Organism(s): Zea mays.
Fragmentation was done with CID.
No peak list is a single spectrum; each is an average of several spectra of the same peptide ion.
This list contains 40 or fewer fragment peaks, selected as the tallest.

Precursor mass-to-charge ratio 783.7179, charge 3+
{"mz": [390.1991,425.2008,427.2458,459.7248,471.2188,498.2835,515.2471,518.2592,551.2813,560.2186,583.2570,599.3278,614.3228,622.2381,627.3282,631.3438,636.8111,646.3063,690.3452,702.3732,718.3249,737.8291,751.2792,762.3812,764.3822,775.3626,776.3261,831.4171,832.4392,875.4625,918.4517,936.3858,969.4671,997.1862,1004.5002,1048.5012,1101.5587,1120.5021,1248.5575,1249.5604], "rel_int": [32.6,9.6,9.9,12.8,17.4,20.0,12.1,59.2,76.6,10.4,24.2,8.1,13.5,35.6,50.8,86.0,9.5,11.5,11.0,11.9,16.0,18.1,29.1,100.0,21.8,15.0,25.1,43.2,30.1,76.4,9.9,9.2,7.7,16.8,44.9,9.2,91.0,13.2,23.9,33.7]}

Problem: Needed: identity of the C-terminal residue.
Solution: Arginine, i.e. R.

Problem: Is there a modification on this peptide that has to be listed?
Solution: No, none.

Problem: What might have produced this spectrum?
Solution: IAEALEGFSSDQPELMLQQSR (almost certain)

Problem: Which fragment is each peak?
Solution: y3 (390.1991), internal-PELM (471.2188), b5 (498.2835), y4 (518.2592), y9 2+ (551.2813), a6 (599.3278), y5-NH3 (614.3228), b6 (627.3282), y5 (631.3438), y6 (762.3812), b8 (831.4171), y7 (875.4625), b9 (918.4517), y8 (1004.5002), y9 (1101.5587), b11 (1120.5021), b12 (1248.5575), b12 iso1 (1249.5604)

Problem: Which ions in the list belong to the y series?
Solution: y3, y4, y5, y6, y7, y8 and y9.

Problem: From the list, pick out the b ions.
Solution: b5, b6, b8, b9, b11 and b12.

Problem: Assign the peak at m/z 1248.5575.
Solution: m/z 1248.5575 is due to b12, that is, the first 12 residues (IAEALEGFSSDQ), charge 1+.